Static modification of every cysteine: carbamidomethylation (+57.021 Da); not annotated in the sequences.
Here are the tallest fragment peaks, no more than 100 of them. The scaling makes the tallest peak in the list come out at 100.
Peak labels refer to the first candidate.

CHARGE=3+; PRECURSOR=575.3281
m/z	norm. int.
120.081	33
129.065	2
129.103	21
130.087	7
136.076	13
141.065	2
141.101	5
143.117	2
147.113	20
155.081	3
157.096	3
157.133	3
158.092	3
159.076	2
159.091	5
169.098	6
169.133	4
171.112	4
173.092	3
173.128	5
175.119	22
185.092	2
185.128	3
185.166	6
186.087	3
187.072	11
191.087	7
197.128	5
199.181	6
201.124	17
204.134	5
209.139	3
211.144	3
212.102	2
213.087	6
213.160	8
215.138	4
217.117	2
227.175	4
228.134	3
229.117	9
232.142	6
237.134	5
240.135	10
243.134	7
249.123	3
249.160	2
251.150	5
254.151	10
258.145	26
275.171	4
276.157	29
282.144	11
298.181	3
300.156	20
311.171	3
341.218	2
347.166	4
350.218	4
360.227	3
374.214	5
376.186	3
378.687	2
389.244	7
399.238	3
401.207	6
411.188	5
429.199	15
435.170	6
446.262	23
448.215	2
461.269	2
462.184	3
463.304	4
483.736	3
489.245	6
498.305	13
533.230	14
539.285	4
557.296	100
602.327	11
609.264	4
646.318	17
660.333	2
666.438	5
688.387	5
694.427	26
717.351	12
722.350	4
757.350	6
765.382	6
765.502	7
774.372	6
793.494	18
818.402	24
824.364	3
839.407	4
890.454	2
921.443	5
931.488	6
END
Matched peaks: 175.119 y(1), 374.214 y(3), 489.245 y(4), 602.327 y(5), 717.351 y(6), 818.402 y(7), 931.488 y(8), 399.238 b(3), 498.305 b(4), 298.181 b(5)²⁺, 694.427 b(6), 793.494 b(7), 158.092 y(1)-NH3, 765.502 a(7)
Rank 1: RLEVPVVLTDIDQAR (almost certain, 99%)
PTMs: none; Elemental formula: C75H130N22O24; Theoretical neutral mass: 1722.9628 Da; Mass error: -0.2 ppm; Explained intensity: 19%; Bonds covered: 11 of 14; Taxon: Streptomyces rimosus; Precursor neutral mass: 1722.962 Da; Residues the ladder does not order: R1-E3, Q13-A14

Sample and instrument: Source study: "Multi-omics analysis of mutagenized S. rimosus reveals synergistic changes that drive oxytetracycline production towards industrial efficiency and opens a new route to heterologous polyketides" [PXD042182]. Origin (species): Streptomyces rimosus subsp. rimosus. Recorded for this sample: material: cells. Proteolysis: trypsin. The data come from Q Exactive HF. Charge deconvolution was applied to those fragments whose charge was readable.